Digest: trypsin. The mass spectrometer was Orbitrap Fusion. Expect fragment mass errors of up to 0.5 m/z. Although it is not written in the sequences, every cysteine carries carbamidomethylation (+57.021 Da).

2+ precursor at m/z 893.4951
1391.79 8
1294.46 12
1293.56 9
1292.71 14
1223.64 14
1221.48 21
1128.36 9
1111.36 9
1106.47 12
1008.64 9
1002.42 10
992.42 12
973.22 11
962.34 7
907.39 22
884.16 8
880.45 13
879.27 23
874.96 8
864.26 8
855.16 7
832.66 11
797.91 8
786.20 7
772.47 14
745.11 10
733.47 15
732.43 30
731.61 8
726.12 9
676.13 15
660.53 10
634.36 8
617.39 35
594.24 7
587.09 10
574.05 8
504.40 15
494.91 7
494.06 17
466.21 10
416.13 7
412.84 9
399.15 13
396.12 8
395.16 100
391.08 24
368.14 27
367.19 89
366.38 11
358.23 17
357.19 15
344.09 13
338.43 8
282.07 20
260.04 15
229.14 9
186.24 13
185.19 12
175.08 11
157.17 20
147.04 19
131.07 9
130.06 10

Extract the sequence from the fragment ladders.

Neutral precursor mass: 1784.976 Da, from m/z 893.4951 at charge 2+.

In the y series, reading runs from the C-terminus and begins at water plus a proton (19.018):
y1 147.04: +128.02 = K/Q
y2 260.04: +113.00 = L/I
y3 391.08: +131.04 = M
y4 504.40: +113.32 = L/I
y5 617.39: +112.99 = L/I
y6 732.43: +115.04 = D
y7 879.27: +146.84 = F
y8 992.42: +113.15 = L/I
y9 1106.47: +114.05 = N
y10 1221.48: +115.01 = D
y11 1292.71: +71.23 = A
y12 1391.79: +99.08 = V
Final y -> MH+: 394.19 = a gap, not read here

b series, read from the N-terminus, starting from a proton (1.007):
b 282.07: +281.06 = a gap, not read here
b 395.16: +113.09 = L/I
b 494.06: +98.90 = V
b 907.39: +413.33 = a gap, not read here

Partial sequence: [gap 281.06]LVADNLFDLLML(K/Q). L stands for leucine or isoleucine, which have the same mass.

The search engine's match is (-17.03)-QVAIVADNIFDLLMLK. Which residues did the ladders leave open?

281.06 = (-17.03)-QVA (calculated 281.138)
Whole peptide: calculated 1784.975 Da, measured 1784.976.

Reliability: 99%
Interpreted peaks: [(147.04, "y1 +K"), (260.04, "y2 +L"), (391.08, "y3 +M"), (504.40, "y4 +L"), (617.39, "y5 +L"), (732.43, "y6 +D"), (879.27, "y7 +F"), (992.42, "y8 +I"), (1106.47, "y9 +N"), (1221.48, "y10 +D"), (1292.71, "y11 +A"), (1391.79, "y12 +V"), (282.07, "b3 +(-17.03)-QVA"), (395.16, "b4 +I"), (494.06, "b5 +V"), (907.39, "b9"), (130.06, "y1-NH3"), (367.19, "a4"), (466.21, "a5"), (396.12, "b4 iso1"), (494.91, "b5 iso1"), (733.47, "y6 iso1"), (880.45, "y7 iso1"), (1293.56, "y11 iso1")]